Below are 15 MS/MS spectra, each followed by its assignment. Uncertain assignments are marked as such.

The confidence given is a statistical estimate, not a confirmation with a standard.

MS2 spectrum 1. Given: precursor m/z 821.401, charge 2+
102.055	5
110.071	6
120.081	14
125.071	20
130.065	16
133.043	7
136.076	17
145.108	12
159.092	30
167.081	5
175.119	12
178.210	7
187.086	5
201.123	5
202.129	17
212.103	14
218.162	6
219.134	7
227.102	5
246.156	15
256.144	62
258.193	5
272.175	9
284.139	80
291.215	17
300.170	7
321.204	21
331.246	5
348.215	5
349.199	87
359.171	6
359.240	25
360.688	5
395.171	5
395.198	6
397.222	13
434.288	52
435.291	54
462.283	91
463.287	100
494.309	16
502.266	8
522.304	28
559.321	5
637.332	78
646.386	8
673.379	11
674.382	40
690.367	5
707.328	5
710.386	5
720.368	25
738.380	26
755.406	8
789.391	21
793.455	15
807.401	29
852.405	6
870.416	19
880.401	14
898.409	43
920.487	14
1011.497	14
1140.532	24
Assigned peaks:
* 219.134 = y2
* 502.266 = y4
* 246.156 = b1
* 359.240 = b2
* 522.304 = b3
* 637.332 = b4
* 738.380 = b5
* 898.409 = b6
* 1011.497 = b7
* 1140.532 = b8
* 201.123 = y2-H2O
* 720.368 = b5-H2O
* 880.401 = b6-H2O
* 218.162 = a1
* 331.246 = a2
* 494.309 = a3
* 710.386 = a5
* 870.416 = a6
* 397.222 = internal PWL
* 102.055 = immonium E
* 133.043 = immonium C(cam)
* 136.076 = immonium Y
* 159.092 = immonium W
* 145.108 = intact tag
Leading candidate: [iTRAQ4plex]-TLYDTC[Carbamidomethyl]IEPWLS [99%]
Molecular formula: C72[13C]3H112N15[15N]O23S
Calculated mass: 1640.7878 Da
Backbone bonds with an ion: 9 of 11
Residues the ladder does not order: P9-W10, L11-S12

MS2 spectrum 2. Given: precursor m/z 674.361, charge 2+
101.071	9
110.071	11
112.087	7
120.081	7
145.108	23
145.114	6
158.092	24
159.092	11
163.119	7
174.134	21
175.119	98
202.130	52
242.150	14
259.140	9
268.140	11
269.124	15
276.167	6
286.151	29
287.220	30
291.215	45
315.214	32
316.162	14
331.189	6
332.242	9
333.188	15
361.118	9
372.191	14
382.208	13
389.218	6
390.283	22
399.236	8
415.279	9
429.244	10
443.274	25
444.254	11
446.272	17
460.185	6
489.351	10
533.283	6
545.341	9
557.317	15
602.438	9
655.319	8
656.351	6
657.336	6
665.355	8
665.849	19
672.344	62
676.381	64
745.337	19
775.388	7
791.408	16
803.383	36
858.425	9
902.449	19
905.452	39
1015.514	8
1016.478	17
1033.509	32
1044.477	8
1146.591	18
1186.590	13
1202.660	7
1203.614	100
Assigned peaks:
* 175.119 = y1
* 276.167 = y2
* 333.188 = y3
* 446.272 = y4
* 545.341 = y5
* 676.381 = y6
* 791.408 = y7
* 905.452 = y8
* 1033.509 = y9
* 1146.591 = y10
* 202.130 = b1
* 315.214 = b2
* 443.274 = b3
* 557.317 = b4
* 672.344 = b5
* 803.383 = b6
* 902.449 = b7
* 158.092 = y1-NH3
* 259.140 = y2-NH3
* 316.162 = y3-NH3
* 429.244 = y4-NH3
* 1016.478 = y9-NH3
* 655.319 = b5-NH3
* 174.134 = a1
* 287.220 = a2
* 415.279 = a3
* 775.388 = a6
* 665.355 = precursor-H2O²⁺
* 665.849 = precursor-NH3²⁺
* 242.150 = internal LQ
* 361.118 = internal NDM
* 460.185 = internal NDMV
* 101.071 = immonium Q
* 112.087 = immonium R-NH3
* 145.108 = intact tag
Leading candidate: [iTRAQ4plex]-GLQNDMVLGTR [99%]
Molecular formula: C53[13C]3H98N17[15N]O18S
Calculated mass: 1346.7098 Da
Backbone bonds with an ion: 10 of 10
Residues the ladder does not order: none

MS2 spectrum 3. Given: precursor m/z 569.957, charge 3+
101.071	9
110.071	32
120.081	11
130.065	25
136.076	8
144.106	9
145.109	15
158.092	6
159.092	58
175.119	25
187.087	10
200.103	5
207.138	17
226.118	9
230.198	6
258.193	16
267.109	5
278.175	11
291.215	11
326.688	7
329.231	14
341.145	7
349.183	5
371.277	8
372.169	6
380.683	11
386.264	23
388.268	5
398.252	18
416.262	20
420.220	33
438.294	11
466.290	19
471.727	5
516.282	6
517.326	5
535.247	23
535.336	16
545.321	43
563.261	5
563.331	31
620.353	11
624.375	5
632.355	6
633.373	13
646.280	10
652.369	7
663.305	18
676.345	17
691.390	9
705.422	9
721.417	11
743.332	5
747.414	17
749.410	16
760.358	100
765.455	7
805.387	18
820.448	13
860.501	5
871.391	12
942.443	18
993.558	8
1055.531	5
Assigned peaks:
* 175.119 = y1
* 349.183 = y3
* 420.220 = y4
* 535.247 = y5
* 663.305 = y6
* 760.358 = y7
* 380.683 = y7²⁺
* 258.193 = b1
* 329.231 = b2
* 416.262 = b3
* 563.331 = b4
* 749.410 = b5
* 820.448 = b6
* 158.092 = y1-NH3
* 646.280 = y6-NH3
* 743.332 = y7-NH3
* 372.169 = y7-NH3²⁺
* 871.391 = y8-NH3
* 398.252 = b3-H2O
* 545.321 = b4-H2O
* 230.198 = a1
* 388.268 = a3
* 535.336 = a4
* 721.417 = a5
* 200.103 = internal AQ
* 226.118 = internal QP
* 341.145 = internal PQD
* 101.071 = immonium Q
* 120.081 = immonium F
* 159.092 = immonium W
* 145.109 = intact tag
Leading candidate: [iTRAQ4plex]-LASFWAQPQDASSR [99%]
Molecular formula: C73[13C]3H114N21[15N]O23
Calculated mass: 1706.8498 Da
Backbone bonds with an ion: 12 of 13
Residues the ladder does not order: none

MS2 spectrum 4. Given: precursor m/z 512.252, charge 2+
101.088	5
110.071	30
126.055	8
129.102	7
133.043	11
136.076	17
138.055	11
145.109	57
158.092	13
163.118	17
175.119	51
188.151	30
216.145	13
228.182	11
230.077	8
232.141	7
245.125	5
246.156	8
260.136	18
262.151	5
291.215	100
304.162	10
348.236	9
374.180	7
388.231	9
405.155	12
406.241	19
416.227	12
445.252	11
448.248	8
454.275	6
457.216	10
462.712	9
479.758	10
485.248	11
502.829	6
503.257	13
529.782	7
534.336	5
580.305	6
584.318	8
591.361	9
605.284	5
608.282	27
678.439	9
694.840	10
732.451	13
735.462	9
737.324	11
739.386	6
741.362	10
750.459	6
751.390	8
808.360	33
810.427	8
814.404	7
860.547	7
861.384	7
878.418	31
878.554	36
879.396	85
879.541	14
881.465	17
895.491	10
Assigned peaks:
* 175.119 = y1
* 262.151 = y2
* 608.282 = y5
* 737.324 = y6
* 808.360 = y7
* 216.145 = b1
* 416.227 = b3
* 503.257 = b4
* 158.092 = y1-NH3
* 245.125 = y2-NH3
* 405.155 = y3-NH3
* 485.248 = b4-H2O
* 584.318 = b5-H2O
* 188.151 = a1
* 388.231 = a3
* 133.043 = immonium C(cam)
* 145.109 = intact tag
Leading candidate: [iTRAQ4plex]-AAESVC[Carbamidomethyl]SR [99%]
Molecular formula: C37[13C]3H70N13[15N]O15S
Calculated mass: 1022.4937 Da
Backbone bonds with an ion: 6 of 7
Residues the ladder does not order: V5-C6

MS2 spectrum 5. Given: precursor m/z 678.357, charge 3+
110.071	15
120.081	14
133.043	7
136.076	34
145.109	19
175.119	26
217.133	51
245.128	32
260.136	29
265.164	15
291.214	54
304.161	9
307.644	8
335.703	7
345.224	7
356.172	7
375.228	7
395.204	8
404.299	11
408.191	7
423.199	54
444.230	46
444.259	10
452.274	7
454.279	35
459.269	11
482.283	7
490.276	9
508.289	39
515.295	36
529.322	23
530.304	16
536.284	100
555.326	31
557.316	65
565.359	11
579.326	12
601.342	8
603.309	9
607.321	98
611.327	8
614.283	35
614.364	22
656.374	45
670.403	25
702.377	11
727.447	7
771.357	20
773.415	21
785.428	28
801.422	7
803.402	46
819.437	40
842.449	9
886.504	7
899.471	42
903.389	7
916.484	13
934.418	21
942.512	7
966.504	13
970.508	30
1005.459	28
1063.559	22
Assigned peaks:
* 291.214 = y1
* 454.279 = y2
* 555.326 = y3
* 656.374 = y4
* 819.437 = y5
* 966.504 = y6
* 1063.559 = y7
* 444.230 = b3
* 557.316 = b4
* 670.403 = b5
* 785.428 = b6
* 842.449 = b7
* 899.471 = b8
* 970.508 = b9
* 801.422 = y5-H2O
* 529.322 = a4
* 942.512 = a9
* 408.191 = internal PFY
* 120.081 = immonium F
* 136.076 = immonium Y
* 145.109 = intact tag
Leading candidate: [iTRAQ4plex]-GQNILDGGAPFYTTYK[iTRAQ4plex] [99%]
Molecular formula: C88[13C]6H141N21[15N]2O27
Calculated mass: 2032.0509 Da
Backbone bonds with an ion: 13 of 15
Residues the ladder does not order: G1-N3

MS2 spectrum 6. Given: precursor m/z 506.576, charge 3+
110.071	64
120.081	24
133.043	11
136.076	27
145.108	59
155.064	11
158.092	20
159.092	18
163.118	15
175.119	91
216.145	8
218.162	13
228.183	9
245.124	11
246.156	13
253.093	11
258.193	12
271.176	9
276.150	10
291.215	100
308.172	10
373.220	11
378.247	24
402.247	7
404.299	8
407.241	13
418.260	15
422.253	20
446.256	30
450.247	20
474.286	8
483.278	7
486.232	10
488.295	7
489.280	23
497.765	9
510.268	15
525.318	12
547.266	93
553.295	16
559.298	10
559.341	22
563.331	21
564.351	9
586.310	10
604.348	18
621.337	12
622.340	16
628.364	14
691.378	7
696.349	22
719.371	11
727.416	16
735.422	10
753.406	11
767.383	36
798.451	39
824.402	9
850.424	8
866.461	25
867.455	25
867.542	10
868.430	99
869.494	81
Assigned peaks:
* 175.119 = y1
* 547.266 = y5
* 276.150 = b1
* 446.256 = b3
* 559.341 = b4
* 719.371 = b5
* 486.232 = b7²⁺
* 158.092 = y1-NH3
* 245.124 = y2-NH3
* 418.260 = a3
* 691.378 = a5
* 110.071 = immonium H
* 133.043 = immonium C(cam)
* 145.108 = intact tag
Leading candidate: [iTRAQ4plex]-MGLLC[Carbamidomethyl]HDPMGSR [99%]
Molecular formula: C59[13C]3H104N19[15N]O18S3
Calculated mass: 1516.7071 Da
Backbone bonds with an ion: 6 of 11
Residues the ladder does not order: G2-L3, H6-D7, P8-S11

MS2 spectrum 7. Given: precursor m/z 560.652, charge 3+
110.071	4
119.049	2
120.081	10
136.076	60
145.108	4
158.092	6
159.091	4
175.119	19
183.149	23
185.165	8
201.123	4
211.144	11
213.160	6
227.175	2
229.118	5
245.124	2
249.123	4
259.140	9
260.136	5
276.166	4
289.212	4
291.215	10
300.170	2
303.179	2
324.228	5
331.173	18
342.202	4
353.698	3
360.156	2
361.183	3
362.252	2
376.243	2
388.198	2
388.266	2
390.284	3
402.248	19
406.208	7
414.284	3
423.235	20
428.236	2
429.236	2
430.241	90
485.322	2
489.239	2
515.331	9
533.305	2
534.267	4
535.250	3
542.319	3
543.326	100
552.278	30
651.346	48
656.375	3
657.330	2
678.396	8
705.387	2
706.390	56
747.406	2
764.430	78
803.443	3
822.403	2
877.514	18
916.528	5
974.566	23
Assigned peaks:
* 175.119 = y1
* 276.166 = y2
* 423.235 = y3
* 552.278 = y4
* 651.346 = y5
* 764.430 = y6
* 877.514 = y7
* 974.566 = y8
* 260.136 = b1
* 331.173 = b2
* 430.241 = b3
* 543.326 = b4
* 706.390 = b5
* 803.443 = b6
* 916.528 = b7
* 158.092 = y1-NH3
* 259.140 = y2-NH3
* 406.208 = y3-NH3
* 534.267 = y4-H2O
* 535.250 = y4-NH3
* 747.406 = y6-NH3
* 303.179 = a2
* 402.248 = a3
* 515.331 = a4
* 678.396 = a5
* 183.149 = internal PI-CO
* 185.165 = internal VI-CO
* 201.123 = internal VE-CO
* 211.144 = internal PI
* 213.160 = internal VI
* 227.175 = internal IL
* 229.118 = internal VE
* 249.123 = internal FT
* 324.228 = internal PIL
* 342.202 = internal LVE
* 120.081 = immonium F
* 136.076 = immonium Y
* 145.108 = intact tag
Leading candidate: [iTRAQ4plex]-DAVIYPILVEFTR [99%]
Molecular formula: C77[13C]3H126N17[15N]O21
Calculated mass: 1678.9416 Da
Backbone bonds with an ion: 12 of 12
Residues the ladder does not order: none

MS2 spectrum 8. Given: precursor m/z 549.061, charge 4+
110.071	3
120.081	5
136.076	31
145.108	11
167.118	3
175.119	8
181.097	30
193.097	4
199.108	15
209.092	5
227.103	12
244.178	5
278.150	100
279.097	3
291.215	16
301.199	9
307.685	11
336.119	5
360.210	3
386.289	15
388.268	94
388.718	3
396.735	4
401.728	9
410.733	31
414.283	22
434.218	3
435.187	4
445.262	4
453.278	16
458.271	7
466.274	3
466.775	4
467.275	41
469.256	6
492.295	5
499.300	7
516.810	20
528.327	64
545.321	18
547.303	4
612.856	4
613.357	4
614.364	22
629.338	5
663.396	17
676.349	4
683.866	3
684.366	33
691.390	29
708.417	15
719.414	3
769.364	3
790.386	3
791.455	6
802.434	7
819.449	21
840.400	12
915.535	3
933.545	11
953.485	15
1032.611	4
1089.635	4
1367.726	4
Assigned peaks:
* 291.215 = y1
* 388.268 = y2
* 614.364 = y4
* 307.685 = y4²⁺
* 719.414 = b4
* 360.210 = b4²⁺
* 410.733 = b5²⁺
* 933.545 = b6
* 467.275 = b6²⁺
* 1032.611 = b7
* 516.810 = b7²⁺
* 1089.635 = b8
* 545.321 = b8²⁺
* 1367.726 = b10
* 684.366 = b10²⁺
* 499.300 = y3-H2O
* 401.728 = b5-H2O²⁺
* 915.535 = b6-H2O
* 458.271 = b6-H2O²⁺
* 199.108 = internal PE-CO
* 209.092 = internal PE-H2O
* 227.103 = internal PE
* 279.097 = internal YD
* 336.119 = internal GYD
* 435.187 = internal VGYD
* 136.076 = immonium Y
* 145.108 = intact tag
Leading candidate: [iTRAQ4plex]-K[iTRAQ4plex]GMNTLVGYDLVPEPK[iTRAQ4plex] [99%]
Molecular formula: C91[13C]9H165N22[15N]3O27S
Calculated mass: 2192.2240 Da
Backbone bonds with an ion: 9 of 15
Residues the ladder does not order: K1-N4, Y9-D10, L11-V12, P13-E14

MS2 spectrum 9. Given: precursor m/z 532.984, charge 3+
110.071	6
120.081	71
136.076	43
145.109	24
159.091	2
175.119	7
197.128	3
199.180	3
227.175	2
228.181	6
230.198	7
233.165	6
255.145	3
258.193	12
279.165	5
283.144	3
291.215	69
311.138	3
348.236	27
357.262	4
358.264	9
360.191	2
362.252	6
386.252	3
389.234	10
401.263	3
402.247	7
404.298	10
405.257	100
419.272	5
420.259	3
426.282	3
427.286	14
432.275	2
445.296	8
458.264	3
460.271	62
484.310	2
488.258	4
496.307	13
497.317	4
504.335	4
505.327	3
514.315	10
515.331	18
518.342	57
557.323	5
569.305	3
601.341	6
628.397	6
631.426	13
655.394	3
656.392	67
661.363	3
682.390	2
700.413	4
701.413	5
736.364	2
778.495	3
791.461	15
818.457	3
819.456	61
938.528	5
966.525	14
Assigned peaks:
* 291.215 = y1
* 348.236 = y2
* 405.257 = y3
* 518.342 = y4
* 631.426 = y5
* 778.495 = y6
* 258.193 = b1
* 389.234 = b2
* 460.271 = b3
* 557.323 = b4
* 656.392 = b5
* 819.456 = b6
* 966.525 = b7
* 230.198 = a1
* 432.275 = a3
* 628.397 = a5
* 791.461 = a6
* 938.528 = a7
* 197.128 = internal PV
* 199.180 = internal IL-CO
* 227.175 = internal IL
* 283.144 = internal YF-CO
* 311.138 = internal YF
* 360.191 = internal PVY
* 120.081 = immonium F
* 136.076 = immonium Y
* 145.109 = intact tag
Leading candidate: [iTRAQ4plex]-IMAPVYFILGGK[iTRAQ4plex] [99%]
Molecular formula: C72[13C]6H125N15[15N]2O16S
Calculated mass: 1595.9353 Da
Backbone bonds with an ion: 11 of 11
Residues the ladder does not order: none

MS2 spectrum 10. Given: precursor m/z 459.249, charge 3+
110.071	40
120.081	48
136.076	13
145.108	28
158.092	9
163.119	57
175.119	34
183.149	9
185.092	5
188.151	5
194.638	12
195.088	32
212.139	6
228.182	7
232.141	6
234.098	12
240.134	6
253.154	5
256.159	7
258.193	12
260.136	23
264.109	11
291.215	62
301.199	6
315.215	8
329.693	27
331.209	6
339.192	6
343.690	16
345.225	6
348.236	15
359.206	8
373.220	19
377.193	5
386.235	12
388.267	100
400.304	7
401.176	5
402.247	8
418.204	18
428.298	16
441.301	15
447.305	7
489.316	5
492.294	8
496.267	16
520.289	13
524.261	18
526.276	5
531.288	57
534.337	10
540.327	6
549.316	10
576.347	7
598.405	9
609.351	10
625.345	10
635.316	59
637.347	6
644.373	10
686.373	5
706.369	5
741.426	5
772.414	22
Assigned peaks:
* 175.119 = y1
* 418.204 = y3
* 531.288 = y4
* 644.373 = y5
* 741.426 = y6
* 260.136 = b1
* 373.220 = b2
* 520.289 = b3
* 635.316 = b4
* 158.092 = y1-NH3
* 401.176 = y3-NH3
* 232.141 = a1
* 345.225 = a2
* 492.294 = a3
* 120.081 = immonium F
* 145.108 = intact tag
Leading candidate: [iTRAQ4plex]-DLFDPIIQDR [99%]
Molecular formula: C59[13C]3H98N15[15N]O19
Calculated mass: 1374.7265 Da
Backbone bonds with an ion: 8 of 9
Residues the ladder does not order: Q8-D9

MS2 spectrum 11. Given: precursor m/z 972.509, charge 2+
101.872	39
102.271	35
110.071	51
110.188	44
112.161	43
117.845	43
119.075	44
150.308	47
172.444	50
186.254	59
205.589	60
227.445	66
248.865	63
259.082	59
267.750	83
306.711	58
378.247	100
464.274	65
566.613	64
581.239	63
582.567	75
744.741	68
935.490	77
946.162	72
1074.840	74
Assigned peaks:
* 378.247 = y2
* 935.490 = b5
* 110.071 = immonium H
Leading candidate: [iTRAQ4plex]-HK[iTRAQ4plex]HEDEIDHHSK[iTRAQ4plex] [35%]; or [iTRAQ4plex]-K[iTRAQ4plex]HHEDEIDHHSK[iTRAQ4plex] [25%]; or none of these [40%]

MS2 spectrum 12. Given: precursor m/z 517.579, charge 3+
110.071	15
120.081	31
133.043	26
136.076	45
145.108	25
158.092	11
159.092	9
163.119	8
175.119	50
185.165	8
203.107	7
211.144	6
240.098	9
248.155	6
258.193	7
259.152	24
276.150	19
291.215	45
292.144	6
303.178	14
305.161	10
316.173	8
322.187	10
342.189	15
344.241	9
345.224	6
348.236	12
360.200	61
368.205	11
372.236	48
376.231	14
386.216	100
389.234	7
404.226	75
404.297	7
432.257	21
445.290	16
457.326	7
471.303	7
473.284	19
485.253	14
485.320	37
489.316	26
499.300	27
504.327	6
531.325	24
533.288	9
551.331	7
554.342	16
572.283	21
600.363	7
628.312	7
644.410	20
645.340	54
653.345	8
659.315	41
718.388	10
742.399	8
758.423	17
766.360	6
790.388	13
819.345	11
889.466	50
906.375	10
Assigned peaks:
* 175.119 = y1
* 322.187 = y2
* 485.253 = y3
* 572.283 = y4
* 659.315 = y5
* 819.345 = y6
* 906.375 = y7
* 259.152 = b1
* 372.236 = b2
* 485.320 = b3
* 158.092 = y1-NH3
* 305.161 = y2-NH3
* 344.241 = a2
* 457.326 = a3
* 120.081 = immonium F
* 133.043 = immonium C(cam)
* 136.076 = immonium Y
* 145.108 = intact tag
Leading candidate: [iTRAQ4plex]-NILC[Carbamidomethyl]SC[Carbamidomethyl]SSYFR [99%]
Molecular formula: C63[13C]3H103N18[15N]O20S2
Calculated mass: 1549.7139 Da
Backbone bonds with an ion: 10 of 10
Residues the ladder does not order: none

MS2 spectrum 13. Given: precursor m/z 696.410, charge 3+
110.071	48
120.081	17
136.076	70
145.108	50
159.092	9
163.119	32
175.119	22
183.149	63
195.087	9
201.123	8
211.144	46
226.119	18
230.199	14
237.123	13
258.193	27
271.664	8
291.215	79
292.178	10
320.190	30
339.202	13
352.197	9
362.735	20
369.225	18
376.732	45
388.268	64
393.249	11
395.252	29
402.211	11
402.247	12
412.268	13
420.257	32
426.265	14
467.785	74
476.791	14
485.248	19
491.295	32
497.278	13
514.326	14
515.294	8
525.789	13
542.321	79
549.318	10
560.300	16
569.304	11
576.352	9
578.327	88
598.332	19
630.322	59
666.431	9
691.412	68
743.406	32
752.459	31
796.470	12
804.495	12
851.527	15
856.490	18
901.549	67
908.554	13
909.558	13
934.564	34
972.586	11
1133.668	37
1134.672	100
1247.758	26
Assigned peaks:
* 291.215 = y1
* 420.257 = y2
* 491.295 = y3
* 578.327 = y4
* 691.412 = y5
* 804.495 = y6
* 901.549 = y7
* 972.586 = y8
* 258.193 = b1
* 395.252 = b2
* 542.321 = b3
* 271.664 = b3²⁺
* 320.190 = b4²⁺
* 752.459 = b5
* 376.732 = b5²⁺
* 851.527 = b6
* 426.265 = b6²⁺
* 476.791 = b7²⁺
* 402.247 = y2-H2O
* 934.564 = b7-H2O
* 467.785 = b7-H2O²⁺
* 549.318 = b8-H2O²⁺
* 230.199 = a1
* 514.326 = a3
* 183.149 = internal PL-CO
* 201.123 = internal VT
* 211.144 = internal PL
* 110.071 = immonium H
* 120.081 = immonium F
* 136.076 = immonium Y
* 145.108 = intact tag
Leading candidate: [iTRAQ4plex]-IHFPLVTYAPIISAEK[iTRAQ4plex] [99%]
Molecular formula: C95[13C]6H159N21[15N]2O24
Calculated mass: 2086.2070 Da
Backbone bonds with an ion: 15 of 15
Residues the ladder does not order: none

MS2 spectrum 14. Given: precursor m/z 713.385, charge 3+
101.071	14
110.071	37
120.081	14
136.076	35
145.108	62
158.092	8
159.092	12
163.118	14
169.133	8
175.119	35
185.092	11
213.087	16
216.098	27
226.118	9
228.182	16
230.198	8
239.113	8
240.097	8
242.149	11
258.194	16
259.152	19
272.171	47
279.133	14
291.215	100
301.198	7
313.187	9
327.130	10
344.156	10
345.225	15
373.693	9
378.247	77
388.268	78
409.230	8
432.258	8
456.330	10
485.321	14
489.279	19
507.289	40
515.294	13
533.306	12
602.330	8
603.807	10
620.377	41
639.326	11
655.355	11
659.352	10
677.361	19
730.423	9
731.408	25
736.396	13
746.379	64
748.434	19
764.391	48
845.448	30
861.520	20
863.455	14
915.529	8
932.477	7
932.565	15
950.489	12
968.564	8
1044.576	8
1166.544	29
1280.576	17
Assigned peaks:
* 291.215 = y1
* 378.247 = y2
* 507.289 = y3
* 620.377 = y4
* 748.434 = y5
* 861.520 = y6
* 932.565 = y7
* 731.408 = y12²⁺
* 258.194 = b1
* 345.225 = b2
* 432.258 = b3
* 533.306 = b4
* 677.361 = b6
* 764.391 = b7
* 863.455 = b8
* 950.489 = b9
* 489.279 = y3-H2O
* 730.423 = y5-H2O
* 915.529 = y7-NH3
* 515.294 = b4-H2O
* 602.330 = b5-H2O
* 659.352 = b6-H2O
* 746.379 = b7-H2O
* 845.448 = b8-H2O
* 932.477 = b9-H2O
* 230.198 = a1
* 736.396 = a7
* 216.098 = internal SQ
* 242.149 = internal LQ
* 313.187 = internal QAL
* 344.156 = internal SQQ
* 101.071 = immonium Q
* 145.108 = intact tag
Leading candidate: [iTRAQ4plex]-ISSTSGSVSQQALQLESK[iTRAQ4plex] [99%]
Molecular formula: C84[13C]6H156N24[15N]2O33
Calculated mass: 2137.1470 Da
Backbone bonds with an ion: 15 of 17
Residues the ladder does not order: S5-G6

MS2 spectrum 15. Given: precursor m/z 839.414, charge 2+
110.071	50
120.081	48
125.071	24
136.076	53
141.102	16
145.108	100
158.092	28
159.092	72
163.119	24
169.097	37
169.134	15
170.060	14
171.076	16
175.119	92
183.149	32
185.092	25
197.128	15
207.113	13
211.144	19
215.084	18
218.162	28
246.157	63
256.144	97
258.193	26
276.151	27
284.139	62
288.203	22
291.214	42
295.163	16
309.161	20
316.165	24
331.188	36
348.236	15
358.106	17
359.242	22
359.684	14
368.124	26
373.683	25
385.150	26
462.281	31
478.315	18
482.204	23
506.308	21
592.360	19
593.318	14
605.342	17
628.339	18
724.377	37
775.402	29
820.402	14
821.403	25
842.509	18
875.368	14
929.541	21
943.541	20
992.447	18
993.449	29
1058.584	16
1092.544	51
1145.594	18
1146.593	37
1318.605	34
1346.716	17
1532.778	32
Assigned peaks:
* 175.119 = y1
* 288.203 = y2
* 628.339 = y5
* 775.402 = y6
* 1092.544 = y9
* 276.151 = b1
* 158.092 = y1-NH3
* 120.081 = immonium F
* 136.076 = immonium Y
* 145.108 = intact tag
Leading candidate: [iTRAQ4plex]-MYFPGYFPNELR [99%]
Molecular formula: C78[13C]3H112N17[15N]O19S
Calculated mass: 1676.8143 Da
Backbone bonds with an ion: 6 of 11
Residues the ladder does not order: Y2-F3, P4-Y6, P8-E10

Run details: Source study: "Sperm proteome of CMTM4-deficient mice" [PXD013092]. organism=Mus musculus. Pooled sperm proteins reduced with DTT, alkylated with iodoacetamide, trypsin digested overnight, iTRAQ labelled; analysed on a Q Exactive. Experimental condition: material: sperm; itraq mix: Cmtm4 knockout and wild type. Proteins were cut into peptides with trypsin. Which instrument? Q Exactive.